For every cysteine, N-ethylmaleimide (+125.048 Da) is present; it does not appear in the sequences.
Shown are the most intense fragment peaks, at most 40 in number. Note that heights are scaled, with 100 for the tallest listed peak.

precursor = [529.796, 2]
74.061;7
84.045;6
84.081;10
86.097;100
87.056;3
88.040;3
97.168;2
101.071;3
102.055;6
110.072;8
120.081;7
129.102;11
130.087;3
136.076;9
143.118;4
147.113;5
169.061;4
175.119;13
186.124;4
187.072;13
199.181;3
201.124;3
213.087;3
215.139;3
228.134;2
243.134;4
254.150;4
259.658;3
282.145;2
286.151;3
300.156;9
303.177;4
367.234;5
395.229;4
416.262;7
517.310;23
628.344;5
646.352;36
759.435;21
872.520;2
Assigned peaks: 74.061 (imm(T)), 84.045 (imm(E-H2O)), 86.097 (imm(L/I)), 101.071 (imm(Q)), 102.055 (a1), 169.061 (b2-H2O), 175.119 (y1), 187.072 (b2), 215.139 (internal TI), 243.134 (internal LE), 282.145 (b3-H2O), 286.151 (y2-NH3), 300.156 (b3), 303.177 (y2), 395.229 (b4-H2O), 416.262 (y3), 517.310 (y4), 628.344 (y5-H2O), 646.352 (y5), 759.435 (y6), 872.520 (y7)
Best hit: EGLLETIQR
Conf.: 99%
Modifications: none; Molecular formula: C45H79N13O16; Monoisotopic mass: 1057.5768 Da; Share of listed intensity explained: 74%; Residues the ladder does not order: E1-G2

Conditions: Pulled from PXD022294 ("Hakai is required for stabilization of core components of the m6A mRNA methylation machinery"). The sample was prepared from Drosophila melanogaster. Sample conditions: strain: S2R+; material: cells; genotype: control knockdown (lacZ dsRNA). The peptides come from proteins digested with trypsin. Mass spectrometer: Q Exactive Plus. Fragmentation method: HCD.